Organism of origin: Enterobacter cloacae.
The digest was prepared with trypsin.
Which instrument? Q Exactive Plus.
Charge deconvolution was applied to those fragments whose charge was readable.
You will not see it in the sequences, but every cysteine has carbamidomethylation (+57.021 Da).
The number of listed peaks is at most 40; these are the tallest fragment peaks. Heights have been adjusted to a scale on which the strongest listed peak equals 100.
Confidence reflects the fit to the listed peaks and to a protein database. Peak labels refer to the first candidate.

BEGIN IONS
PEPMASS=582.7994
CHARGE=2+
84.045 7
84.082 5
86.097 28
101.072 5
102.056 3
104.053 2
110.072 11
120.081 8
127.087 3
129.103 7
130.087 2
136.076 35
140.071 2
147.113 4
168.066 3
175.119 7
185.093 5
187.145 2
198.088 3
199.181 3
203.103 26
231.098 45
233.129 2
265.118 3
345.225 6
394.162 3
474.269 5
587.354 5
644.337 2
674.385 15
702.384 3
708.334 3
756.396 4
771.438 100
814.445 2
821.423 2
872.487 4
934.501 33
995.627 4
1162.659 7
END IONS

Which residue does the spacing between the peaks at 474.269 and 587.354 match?
The spacing comes out at 113.085. That corresponds to leucine or isoleucine (L/I), residue mass 113.084.

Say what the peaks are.
y1 at 175.119, y3 at 345.225, y4 at 474.269, y5 at 587.354, y6 at 674.385, y7 at 771.438, y8 at 934.501, b2 at 231.098, b3 at 394.162, a2 at 203.103, internal-PS at 185.093, imm E-18 at 84.045, imm L/I at 86.097, imm E at 102.056, imm Y at 136.076

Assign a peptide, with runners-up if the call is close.
1. TEYPSIEGLR: confident

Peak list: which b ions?
b2 and b3.